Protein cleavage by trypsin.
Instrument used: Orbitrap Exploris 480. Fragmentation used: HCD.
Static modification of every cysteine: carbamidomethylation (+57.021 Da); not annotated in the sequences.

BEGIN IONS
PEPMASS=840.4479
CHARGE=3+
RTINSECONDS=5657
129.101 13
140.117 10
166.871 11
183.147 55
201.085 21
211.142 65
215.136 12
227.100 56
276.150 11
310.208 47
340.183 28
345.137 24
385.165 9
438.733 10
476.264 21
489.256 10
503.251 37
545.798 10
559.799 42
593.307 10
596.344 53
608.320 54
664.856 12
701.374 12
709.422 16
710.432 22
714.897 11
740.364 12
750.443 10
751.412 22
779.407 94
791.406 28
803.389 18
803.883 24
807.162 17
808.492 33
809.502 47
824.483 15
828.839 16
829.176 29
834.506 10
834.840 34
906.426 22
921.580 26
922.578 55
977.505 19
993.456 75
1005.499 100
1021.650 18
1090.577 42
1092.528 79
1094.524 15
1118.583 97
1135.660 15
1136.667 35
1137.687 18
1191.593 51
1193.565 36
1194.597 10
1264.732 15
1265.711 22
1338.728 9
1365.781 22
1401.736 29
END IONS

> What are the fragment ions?
276.150 y2, 476.264 y4, 791.406 y7, 906.426 y8, 993.456 y9, 1092.528 y10, 1191.593 y11, 1401.736 y13, 701.374 y13++, 593.307 b5, 779.407 b7, 438.733 b8++, 1005.499 b9, 503.251 b9++, 1118.583 b10, 559.799 b10++, 608.320 b11++, 664.856 b12++, 129.101 y1-H2O, 751.412 a7, 977.505 a9, 183.147 int. LP-CO, 211.142 int. LP, 227.100 int. PE, 310.208 int. PLV, 340.183 int. PEL

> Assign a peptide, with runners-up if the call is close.
GHRIESVPELPLVVSDSVESIEK [confident, 99%]

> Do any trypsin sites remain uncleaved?
1 in total, after R3.

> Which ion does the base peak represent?
Peak m/z 1005.499 -> b9: the first 9 residues (GHRIESVPE), charge 1+.